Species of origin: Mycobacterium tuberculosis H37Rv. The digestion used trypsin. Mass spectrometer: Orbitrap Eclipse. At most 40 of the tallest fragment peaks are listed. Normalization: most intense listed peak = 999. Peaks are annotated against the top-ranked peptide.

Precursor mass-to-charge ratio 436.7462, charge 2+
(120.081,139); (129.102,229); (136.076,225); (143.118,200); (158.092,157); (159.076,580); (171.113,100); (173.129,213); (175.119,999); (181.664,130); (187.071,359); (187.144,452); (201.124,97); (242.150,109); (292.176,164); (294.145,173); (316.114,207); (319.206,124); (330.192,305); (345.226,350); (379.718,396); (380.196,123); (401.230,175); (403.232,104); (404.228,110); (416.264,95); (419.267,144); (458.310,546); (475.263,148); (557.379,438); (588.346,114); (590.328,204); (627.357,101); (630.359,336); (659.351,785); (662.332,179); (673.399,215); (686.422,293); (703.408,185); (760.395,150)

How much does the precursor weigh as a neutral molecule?
871.478 Da, the result of (m/z minus 1.00728) times 2.

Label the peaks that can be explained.
y1 at 175.119, y3 at 345.226, y4 at 458.310, y5 at 557.379, y6 at 686.422, b2 at 187.071, b3 at 316.114, y1-NH3 at 158.092, a2 at 159.076

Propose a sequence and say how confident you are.
DAEVIAVR
Estimated confidence: 99%
Also possible: none close

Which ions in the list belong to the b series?
b2 and b3.

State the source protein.
Probable O-methyltransferase Rv1220c (Rv1220c, P9WJZ7), residues 188 to 195.

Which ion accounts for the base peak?
Ion y1 is the peak at m/z 175.119: the last residue (R), charge 1+.

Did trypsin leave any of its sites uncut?
None were missed.